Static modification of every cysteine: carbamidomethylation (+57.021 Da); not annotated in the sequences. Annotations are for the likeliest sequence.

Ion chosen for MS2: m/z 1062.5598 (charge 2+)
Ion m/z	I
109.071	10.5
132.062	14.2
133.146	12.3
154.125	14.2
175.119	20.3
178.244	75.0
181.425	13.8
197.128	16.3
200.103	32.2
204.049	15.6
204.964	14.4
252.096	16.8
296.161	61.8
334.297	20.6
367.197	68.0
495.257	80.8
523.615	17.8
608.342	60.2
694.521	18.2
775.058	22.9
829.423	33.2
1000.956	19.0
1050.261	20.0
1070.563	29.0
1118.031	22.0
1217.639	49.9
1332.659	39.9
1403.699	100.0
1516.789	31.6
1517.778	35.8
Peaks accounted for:
m/z 1403.699: y11
m/z 495.257: b5
m/z 367.197: b4
m/z 296.161: b3
m/z 608.342: b6
m/z 1217.639: y9
m/z 1332.659: y10
m/z 829.423: y6
m/z 200.103: int AQ
m/z 1516.789: y12
m/z 1070.563: y8
m/z 175.119: y1
Matches:
- [Glu->pyro-Glu]-EALAQLLADFQIYYTNLR: 0.75
- another sequence or form: 0.25
Neutral mass: 2123.105 Da

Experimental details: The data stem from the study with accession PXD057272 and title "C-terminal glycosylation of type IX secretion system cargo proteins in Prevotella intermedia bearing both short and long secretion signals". Sample origin: Prevotella intermedia ATCC 25611 = DSM 20706. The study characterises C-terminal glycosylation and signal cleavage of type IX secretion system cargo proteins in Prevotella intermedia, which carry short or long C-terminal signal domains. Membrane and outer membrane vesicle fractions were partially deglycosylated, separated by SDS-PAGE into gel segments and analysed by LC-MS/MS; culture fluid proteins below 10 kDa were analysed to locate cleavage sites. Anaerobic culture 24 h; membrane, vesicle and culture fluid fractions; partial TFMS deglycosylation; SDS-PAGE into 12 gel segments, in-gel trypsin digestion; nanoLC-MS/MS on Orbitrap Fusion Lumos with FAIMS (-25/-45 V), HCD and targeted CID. Proteins were subjected to digestion with trypsin. MS instrument: Orbitrap Fusion Lumos.